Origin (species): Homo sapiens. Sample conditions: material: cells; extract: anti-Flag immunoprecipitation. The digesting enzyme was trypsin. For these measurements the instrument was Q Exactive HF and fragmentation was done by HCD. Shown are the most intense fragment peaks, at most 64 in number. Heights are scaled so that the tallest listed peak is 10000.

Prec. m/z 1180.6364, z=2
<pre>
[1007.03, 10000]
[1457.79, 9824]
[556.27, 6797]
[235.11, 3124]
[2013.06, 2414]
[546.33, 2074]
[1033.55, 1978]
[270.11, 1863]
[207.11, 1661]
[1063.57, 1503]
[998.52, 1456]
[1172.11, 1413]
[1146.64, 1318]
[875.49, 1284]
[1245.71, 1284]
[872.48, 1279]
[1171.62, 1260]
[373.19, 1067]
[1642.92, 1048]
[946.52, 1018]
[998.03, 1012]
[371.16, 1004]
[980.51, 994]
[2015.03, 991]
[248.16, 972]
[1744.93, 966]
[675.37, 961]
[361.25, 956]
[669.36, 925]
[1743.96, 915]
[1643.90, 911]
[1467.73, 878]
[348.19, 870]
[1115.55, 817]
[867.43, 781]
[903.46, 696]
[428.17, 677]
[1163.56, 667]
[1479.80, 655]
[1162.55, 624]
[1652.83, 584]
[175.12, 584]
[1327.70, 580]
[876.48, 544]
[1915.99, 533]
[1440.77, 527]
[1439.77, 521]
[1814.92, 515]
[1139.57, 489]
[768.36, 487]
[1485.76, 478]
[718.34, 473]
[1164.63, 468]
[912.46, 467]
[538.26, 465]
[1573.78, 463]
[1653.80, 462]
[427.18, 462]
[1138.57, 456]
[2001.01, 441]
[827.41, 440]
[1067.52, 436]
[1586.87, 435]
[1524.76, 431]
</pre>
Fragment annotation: 207.11 (a2), 235.11 (b2), 248.16 (y2), 270.11 (int PGD), 348.19 (b3), 361.25 (y3), 371.16 (int PGDT), 546.33 (y5), 556.27 (int PGDTGK), 675.37 (y6), 718.34 (b7), 872.48 (y17 2+), 875.49 (y8), 903.46 (b9), 946.52 (y9), 998.03 (y20-H2O 2+), 998.52 (y20-NH3 2+), 1007.03 (y20 2+), 1033.55 (y10), 1063.57 (y21 2+), 1115.55 (b11), 1146.64 (y11), 1171.62 (parent-H2O 2+), 1172.11 (parent-NH3 2+), 1245.71 (y12), 1327.70 (b13), 1439.77 (y14-H2O), 1440.77 (y14-NH3), 1457.79 (y14), 1485.76 (b15), 1642.92 (y16), 1743.96 (y17), 1814.92 (b18), 1915.99 (y19), 2013.06 (y20)
Best candidate: SFLPGDTGKPDVLSASLEGQLTK (prob. 90%)
Molecular formula: C104H170N26O36
Theoretical neutral mass: 2359.2271 Da
Precursor mass error: +13.2 ppm
Matched intensity: 78%
Backbone bonds with an ion: 15 of 22
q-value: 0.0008
Source protein: Protein RRP5 homolog (PDCD11, Q14690)
Residues: 1394-1416
Termini: one end was not made by the enzyme